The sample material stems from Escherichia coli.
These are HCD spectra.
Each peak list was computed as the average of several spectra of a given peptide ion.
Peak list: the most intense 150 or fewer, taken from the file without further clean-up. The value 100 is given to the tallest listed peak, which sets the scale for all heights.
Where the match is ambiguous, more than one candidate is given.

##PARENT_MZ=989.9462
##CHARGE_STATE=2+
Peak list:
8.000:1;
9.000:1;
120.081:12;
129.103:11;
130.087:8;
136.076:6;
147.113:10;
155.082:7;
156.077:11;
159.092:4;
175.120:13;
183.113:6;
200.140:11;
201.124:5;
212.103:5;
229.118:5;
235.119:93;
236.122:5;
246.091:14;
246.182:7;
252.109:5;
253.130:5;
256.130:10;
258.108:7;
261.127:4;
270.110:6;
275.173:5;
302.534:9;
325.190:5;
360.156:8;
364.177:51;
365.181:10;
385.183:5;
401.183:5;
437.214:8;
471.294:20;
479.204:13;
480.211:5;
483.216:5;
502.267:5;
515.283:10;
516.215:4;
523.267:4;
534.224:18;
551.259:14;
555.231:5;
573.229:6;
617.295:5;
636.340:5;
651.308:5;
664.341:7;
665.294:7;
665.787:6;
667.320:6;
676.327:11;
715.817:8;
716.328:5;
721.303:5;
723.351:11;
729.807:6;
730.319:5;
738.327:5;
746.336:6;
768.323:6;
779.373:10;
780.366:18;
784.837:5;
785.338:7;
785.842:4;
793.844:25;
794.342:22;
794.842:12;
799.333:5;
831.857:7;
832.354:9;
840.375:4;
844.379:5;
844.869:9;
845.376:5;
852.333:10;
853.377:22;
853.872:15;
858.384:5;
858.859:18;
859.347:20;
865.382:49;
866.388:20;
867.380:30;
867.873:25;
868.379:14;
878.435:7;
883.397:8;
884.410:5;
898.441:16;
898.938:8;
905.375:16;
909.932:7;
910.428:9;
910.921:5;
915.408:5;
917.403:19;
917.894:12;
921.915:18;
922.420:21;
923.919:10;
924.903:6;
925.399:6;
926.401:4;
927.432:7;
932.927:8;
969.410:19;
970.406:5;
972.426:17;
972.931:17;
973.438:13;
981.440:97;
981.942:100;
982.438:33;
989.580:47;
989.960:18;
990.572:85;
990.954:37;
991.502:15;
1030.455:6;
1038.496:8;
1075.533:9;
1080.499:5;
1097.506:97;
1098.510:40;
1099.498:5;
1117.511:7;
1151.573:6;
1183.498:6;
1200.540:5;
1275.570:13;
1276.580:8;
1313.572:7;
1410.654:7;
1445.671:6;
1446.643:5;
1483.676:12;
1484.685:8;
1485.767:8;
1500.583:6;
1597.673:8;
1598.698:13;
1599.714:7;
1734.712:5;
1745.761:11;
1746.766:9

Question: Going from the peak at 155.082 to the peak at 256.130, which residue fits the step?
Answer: Between the peaks lies a gap of 101.048, matching threonine (T), for which the residue mass is 101.048.

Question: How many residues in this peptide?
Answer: Its length is 20 residues.

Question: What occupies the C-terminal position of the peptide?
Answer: K, lysine.

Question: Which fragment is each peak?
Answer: y1 = 147.113, y7 = 723.351, y8 = 780.366, y9 = 867.380, y10 = 1030.455, y11 = 1117.511, y13 = 1275.570, y15 = 1445.671, b2 = 155.082, b3 = 256.130, b5 = 534.224, b15 = 1410.654, y1-H2O = 129.103, y1-NH3 = 130.087, y2-NH3 = 261.127, y5-H2O = 551.259, y11-H2O = 1099.498, y17-H2O(2+) = 853.377, y19-NH3(2+) = 932.927, b4-H2O = 401.183, b5-H2O = 516.215, b6-H2O = 573.229, b9-H2O = 844.379, p-NH3(2+) = 981.440, p(2+) = 989.960, internal GPG = 212.103, imm. F = 120.081, imm. Y = 136.076, b9-H2O 13C = 845.376, y17-H2O(2+) 13C = 853.872, y9 13C = 868.379, p-NH3(2+) 13C = 981.942, p-NH3(2+) 13C2 = 982.438, y13 13C = 1276.580

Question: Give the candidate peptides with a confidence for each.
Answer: PGTYDGISASYSGPGFSGMK (0.99)

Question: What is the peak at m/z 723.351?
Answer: For m/z 723.351, the assignment is y7: the last 7 residues (PGFSGMK), charge 1+.

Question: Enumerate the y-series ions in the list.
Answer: y1, y7, y8, y9, y10, y11, y13 and y15.